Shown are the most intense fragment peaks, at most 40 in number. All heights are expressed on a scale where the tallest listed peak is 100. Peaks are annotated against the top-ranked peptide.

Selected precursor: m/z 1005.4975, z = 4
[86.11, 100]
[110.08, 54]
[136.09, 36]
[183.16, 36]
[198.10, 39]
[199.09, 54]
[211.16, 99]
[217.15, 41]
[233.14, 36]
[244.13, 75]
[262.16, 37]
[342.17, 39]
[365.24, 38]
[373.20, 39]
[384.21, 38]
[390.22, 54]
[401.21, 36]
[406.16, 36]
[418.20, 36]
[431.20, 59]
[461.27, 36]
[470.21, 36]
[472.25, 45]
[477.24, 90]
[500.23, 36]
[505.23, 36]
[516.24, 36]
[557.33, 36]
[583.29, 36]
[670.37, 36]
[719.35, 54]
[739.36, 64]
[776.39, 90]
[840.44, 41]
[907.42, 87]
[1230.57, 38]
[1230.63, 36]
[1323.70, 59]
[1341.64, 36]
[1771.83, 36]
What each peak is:
y2-H2O 244.13
internal-SALE 401.21
b11+++ 418.20
internal-MGLE 431.20
y4 477.24
y6 719.35
b6 739.36
y7 776.39
y8 907.42
y11 1230.63
b12 1323.70
y12-H2O 1341.64
Sequence: KLEC[Carbamidomethyl]AHISALEATTLLGTM[Oxidation]LGGYNVEPLIMGLESQDK
How sure: 60%
Measured neutral mass: 4017.961 Da

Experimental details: The sample: organism: Helicobacter pylori. Cleavage enzyme: trypsin.